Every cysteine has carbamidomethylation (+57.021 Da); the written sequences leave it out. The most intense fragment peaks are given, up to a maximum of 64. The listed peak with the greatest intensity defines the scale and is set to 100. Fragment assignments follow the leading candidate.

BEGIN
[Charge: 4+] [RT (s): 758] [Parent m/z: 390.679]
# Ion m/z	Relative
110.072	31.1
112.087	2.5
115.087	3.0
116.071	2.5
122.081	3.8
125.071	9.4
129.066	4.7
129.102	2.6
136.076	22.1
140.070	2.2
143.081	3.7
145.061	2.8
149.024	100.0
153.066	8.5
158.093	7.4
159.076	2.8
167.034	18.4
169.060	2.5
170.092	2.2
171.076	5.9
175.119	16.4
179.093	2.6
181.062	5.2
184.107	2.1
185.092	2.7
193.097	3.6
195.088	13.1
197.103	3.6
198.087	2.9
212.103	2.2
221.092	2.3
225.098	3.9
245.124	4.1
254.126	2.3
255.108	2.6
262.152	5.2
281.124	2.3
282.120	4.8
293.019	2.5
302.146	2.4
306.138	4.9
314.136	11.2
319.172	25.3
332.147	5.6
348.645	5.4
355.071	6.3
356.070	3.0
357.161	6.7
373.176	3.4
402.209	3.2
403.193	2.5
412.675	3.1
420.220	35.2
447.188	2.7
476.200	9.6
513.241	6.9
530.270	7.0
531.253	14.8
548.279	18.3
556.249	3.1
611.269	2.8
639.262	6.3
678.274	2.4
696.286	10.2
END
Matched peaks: y1 = 175.119 | y2 = 262.152 | y3 = 319.172 | y4 = 420.220 | y5 = 548.279 | b2 = 195.088 | b3 = 332.147 | b5 = 476.200 | b6 = 639.262 | b7 = 696.286 | b7++ = 348.645 | b8++ = 412.675 | y1-NH3 = 158.093 | y2-NH3 = 245.124 | y3-NH3 = 302.146 | y4-H2O = 402.209 | y4-NH3 = 403.193 | y5-H2O = 530.270 | y5-NH3 = 531.253 | b3-H2O = 314.136 | b7-H2O = 678.274 | b9-H2O++ = 447.188 | a6 = 611.269 | internal SG = 145.061 | internal TG = 159.076 | internal GY-CO = 193.097 | internal HS-CO = 197.103 | internal GY = 221.092 | internal HS = 225.098 | internal GHS = 282.120 | immonium H = 110.072 | immonium R-NH3 = 112.087 | immonium Y = 136.076
Match: HGHSGYGQSTQTGSR
Posterior probability: 0.99
Modifications: none
Molecular formula: C62H94N24O24
Matched intensity: 56%
Bonds covered: 11 of 14
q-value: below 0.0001
Organism: Homo sapiens

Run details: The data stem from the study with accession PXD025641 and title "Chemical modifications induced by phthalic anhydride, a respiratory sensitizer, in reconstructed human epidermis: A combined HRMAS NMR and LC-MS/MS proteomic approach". The sample comes from Homo sapiens. Experimental condition: material: reconstructed human epidermis; treatment: phthalic anhydride (13C). The proteins were cleaved with trypsin. Note that the instrument was Q Exactive HF.